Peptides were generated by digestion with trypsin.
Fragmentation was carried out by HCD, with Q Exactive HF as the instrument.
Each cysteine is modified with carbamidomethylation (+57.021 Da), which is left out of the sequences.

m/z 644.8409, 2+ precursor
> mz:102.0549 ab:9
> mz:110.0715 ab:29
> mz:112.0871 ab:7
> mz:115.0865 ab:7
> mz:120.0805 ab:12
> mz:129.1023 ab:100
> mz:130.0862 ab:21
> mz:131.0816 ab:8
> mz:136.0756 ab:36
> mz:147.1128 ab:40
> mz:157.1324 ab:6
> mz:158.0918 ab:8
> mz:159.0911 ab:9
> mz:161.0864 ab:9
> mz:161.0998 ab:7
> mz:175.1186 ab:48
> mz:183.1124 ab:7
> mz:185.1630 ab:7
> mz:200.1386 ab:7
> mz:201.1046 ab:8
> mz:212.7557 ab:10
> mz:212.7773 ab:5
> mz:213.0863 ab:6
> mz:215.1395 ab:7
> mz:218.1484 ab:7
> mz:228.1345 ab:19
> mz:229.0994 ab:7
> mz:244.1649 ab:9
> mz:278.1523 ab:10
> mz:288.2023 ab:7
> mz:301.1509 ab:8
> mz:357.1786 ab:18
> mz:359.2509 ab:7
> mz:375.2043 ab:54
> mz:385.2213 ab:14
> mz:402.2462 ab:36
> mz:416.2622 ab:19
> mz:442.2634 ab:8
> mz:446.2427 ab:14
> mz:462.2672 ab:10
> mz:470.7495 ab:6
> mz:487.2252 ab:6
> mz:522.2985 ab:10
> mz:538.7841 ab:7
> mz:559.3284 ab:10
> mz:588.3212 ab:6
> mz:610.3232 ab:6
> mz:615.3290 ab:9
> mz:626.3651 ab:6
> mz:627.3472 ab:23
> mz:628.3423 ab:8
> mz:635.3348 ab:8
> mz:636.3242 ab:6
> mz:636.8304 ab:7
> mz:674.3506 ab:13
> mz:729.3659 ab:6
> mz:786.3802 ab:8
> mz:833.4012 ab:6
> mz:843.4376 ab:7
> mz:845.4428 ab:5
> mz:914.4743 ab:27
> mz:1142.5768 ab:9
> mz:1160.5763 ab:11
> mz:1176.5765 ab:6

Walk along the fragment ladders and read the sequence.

The precursor at m/z 644.8409 with charge 2+ has a neutral mass of 1287.667 Da.

y ladder (C-terminus first), start = water + proton (19.018):
y1 147.1128: +128.0950 = K
y2 278.1523: +131.0395 = M
y3 375.2043: +97.0520 = P
y4 446.2427: +71.0384 = A
y5 559.3284: +113.0857 = L/I
y6 674.3506: +115.0222 = D
y? 1160.5763: +486.2257 = an unread stretch
Last y ion to MH+: 128.10 = K

The b ions, taken from the N-terminus, build up from a proton (1.007):
b? 301.1509: +300.1436 = an unread stretch
b? 487.2252: +186.0743 = W
b? 615.3290: +128.1038 = K
b? 843.4376: +228.1086 = a gap (could be D + L/I, or E + V, or M + P, in either order)
b? 914.4743: +71.0367 = A
b? 1142.5768: +228.1025 = a gap (could be D + L/I, or E + V, or M + P, or N + N, in either order)
Remaining mass between the last b ion and MH+ - H2O: 128.09 = K

Given the precursor mass, the b ion at 301.1509 and the y ion at 1160.5763 break bonds that are 172.05 apart: a gap (could be D + G, in either order)

Partial sequence: K[gap 172.05]WKDLAPMK. L = Leu or Ile.

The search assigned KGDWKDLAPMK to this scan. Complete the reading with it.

172.05: GD, 172.048 by calculation
Whole peptide: calculated 1287.665 Da, measured 1287.667.

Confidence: 99%
Peaks accounted for: 129.10 is y1-H2O, 130.09 is y1-NH3, 147.11 is y1, 159.09 is imm. W, 278.15 is y2, 301.15 is b3, 375.20 is y3, 446.24 is y4, 487.23 is b4, 559.33 is y5, 615.33 is b5, 636.32 is p-NH3^2+, 636.83 is p-NH3^2+ isotope, 674.35 is y6, 843.44 is b7, 914.47 is b8, 1142.58 is b10, 1160.58 is y10